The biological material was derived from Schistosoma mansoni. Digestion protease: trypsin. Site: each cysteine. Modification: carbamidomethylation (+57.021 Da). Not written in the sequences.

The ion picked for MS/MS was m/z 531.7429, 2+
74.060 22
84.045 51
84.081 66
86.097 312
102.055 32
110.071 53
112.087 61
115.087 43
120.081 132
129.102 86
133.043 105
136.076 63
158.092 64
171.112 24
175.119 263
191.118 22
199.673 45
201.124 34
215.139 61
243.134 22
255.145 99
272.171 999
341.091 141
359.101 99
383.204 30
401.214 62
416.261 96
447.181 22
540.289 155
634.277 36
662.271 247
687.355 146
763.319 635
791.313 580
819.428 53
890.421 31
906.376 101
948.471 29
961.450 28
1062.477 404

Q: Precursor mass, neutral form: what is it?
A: Mass (neutral) 1061.471 Da, computed as (m/z − 1.00728) × 2.

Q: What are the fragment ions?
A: 175.12 y1; 272.17 y2; 401.21 y3; 359.10 b3; 662.27 b5; 791.31 b6; 158.09 y1-NH3; 255.15 y2-NH3; 383.20 y3-H2O; 540.29 y4-NH3; 687.36 y5-NH3; 341.09 b3-H2O; 84.05 a1; 634.28 a5; 763.32 a6; 1062.48 parent; 102.06 E immonium; 112.09 R-NH3 immonium; 120.08 F immonium; 133.04 C(cam) immonium

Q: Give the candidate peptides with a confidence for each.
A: [Gln->pyro-Glu]-QSCFREPR
Confidence: 0.99

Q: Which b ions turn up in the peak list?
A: b3, b5 and b6.

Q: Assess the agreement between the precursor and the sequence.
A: The theoretical value, m/z 531.7429, yields a relative error of 0.0 ppm.